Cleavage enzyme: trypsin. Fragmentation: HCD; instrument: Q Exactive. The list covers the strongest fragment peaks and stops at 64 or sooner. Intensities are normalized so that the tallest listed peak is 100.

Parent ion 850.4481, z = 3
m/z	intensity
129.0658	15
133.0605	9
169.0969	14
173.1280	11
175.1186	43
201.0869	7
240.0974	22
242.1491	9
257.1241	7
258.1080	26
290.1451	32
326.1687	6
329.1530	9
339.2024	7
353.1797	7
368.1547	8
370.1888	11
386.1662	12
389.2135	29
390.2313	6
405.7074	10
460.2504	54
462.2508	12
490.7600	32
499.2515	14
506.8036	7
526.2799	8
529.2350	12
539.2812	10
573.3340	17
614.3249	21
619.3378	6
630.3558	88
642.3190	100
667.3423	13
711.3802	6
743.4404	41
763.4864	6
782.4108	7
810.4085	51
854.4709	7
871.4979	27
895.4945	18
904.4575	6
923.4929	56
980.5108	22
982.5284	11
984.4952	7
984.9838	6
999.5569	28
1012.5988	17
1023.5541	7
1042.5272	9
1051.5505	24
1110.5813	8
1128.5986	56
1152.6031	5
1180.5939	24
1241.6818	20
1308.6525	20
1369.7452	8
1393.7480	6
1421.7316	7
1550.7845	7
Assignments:
| m/z | ion |
|---|---|
| 175.12 | y1 |
| 290.15 | y2 |
| 389.21 | y3 |
| 460.25 | y4 |
| 573.33 | y5 |
| 630.36 | y6 |
| 743.44 | y7 |
| 871.50 | y8 |
| 999.56 | y9 |
| 1128.60 | y10 |
| 1241.68 | y11 |
| 1369.75 | y12 |
| 329.15 | b3 |
| 529.24 | b5 |
| 642.32 | b6 |
| 370.19 | b7 2+ |
| 810.41 | b8 |
| 405.71 | b8 2+ |
| 923.49 | b9 |
| 462.25 | b9 2+ |
| 980.51 | b10 |
| 490.76 | b10 2+ |
| 1051.55 | b11 |
| 526.28 | b11 2+ |
| 1180.59 | b12 |
| 1308.65 | b13 |
| 1421.73 | b14 |
| 1550.78 | b15 |
| 854.47 | y8-NH3 |
| 982.53 | y9-NH3 |
| 1110.58 | y10-H2O |
| 614.32 | a6 |
| 782.41 | a8 |
| 895.49 | a9 |
| 1023.55 | a11 |
| 1152.60 | a12 |
| 1393.75 | a14 |
| 129.07 | internal GA |
| 169.10 | internal PA |
| 201.09 | internal EA |
| 240.10 | internal EQ-H2O |
| 242.15 | internal QI |
| 257.12 | internal QQ |
| 258.11 | internal EQ |
| 339.20 | internal PAIG |
| 368.15 | internal EQQ-H2O |
| 386.17 | internal EQQ |
| 499.25 | internal QIEQ |
| 539.28 | internal PAIGAE |
Plausible peptides:
1. RGDEALPAIGAEQIEQQLGLAVDR (confidence 50%)
2. RGDEALPALGAEQIEQQLGLAVDR (confidence 50%)
Neutral mass: 2548.322 Da